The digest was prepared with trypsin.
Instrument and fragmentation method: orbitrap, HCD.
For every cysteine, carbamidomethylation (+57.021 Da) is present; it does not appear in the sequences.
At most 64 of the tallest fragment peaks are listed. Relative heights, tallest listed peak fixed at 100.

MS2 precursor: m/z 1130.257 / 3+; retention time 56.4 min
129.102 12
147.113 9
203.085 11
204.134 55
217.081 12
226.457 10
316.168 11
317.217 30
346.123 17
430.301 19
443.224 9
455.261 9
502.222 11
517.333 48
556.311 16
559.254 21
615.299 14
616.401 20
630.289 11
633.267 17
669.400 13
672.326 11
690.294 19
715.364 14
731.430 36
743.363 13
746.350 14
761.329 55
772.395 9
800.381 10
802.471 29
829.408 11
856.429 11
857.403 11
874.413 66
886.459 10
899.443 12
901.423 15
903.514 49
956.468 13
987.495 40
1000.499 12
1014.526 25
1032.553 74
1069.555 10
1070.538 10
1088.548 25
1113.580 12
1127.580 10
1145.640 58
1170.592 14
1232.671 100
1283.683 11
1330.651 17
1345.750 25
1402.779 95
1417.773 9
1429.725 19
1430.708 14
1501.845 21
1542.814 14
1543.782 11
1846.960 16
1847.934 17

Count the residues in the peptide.
33 residues in total.

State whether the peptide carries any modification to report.
No, there is none to report.

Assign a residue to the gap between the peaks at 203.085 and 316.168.
The gap equals 113.083 and corresponds to leucine or isoleucine (L/I), which has a residue mass of 113.084.

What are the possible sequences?
AMLQDMAILTGGQVISEEVGLSLETADVSLLGK, 99%

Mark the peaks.
- 147.113: y1
- 204.134: y2
- 317.217: y3
- 430.301: y4
- 517.333: y5
- 616.401: y6
- 731.430: y7
- 802.471: y8
- 903.514: y9
- 1032.553: y10
- 1145.640: y11
- 1232.671: y12
- 1345.750: y13
- 1402.779: y14
- 1501.845: y15
- 1846.960: y18
- 203.085: b2
- 316.168: b3
- 559.254: b5
- 690.294: b6
- 761.329: b7
- 874.413: b8
- 987.495: b9
- 1088.548: b10
- 1330.651: b13
- 1429.725: b14
- 129.102: y1-H2O
- 1070.538: b10-H2O
- 217.081: internal SE
- 346.123: internal SEE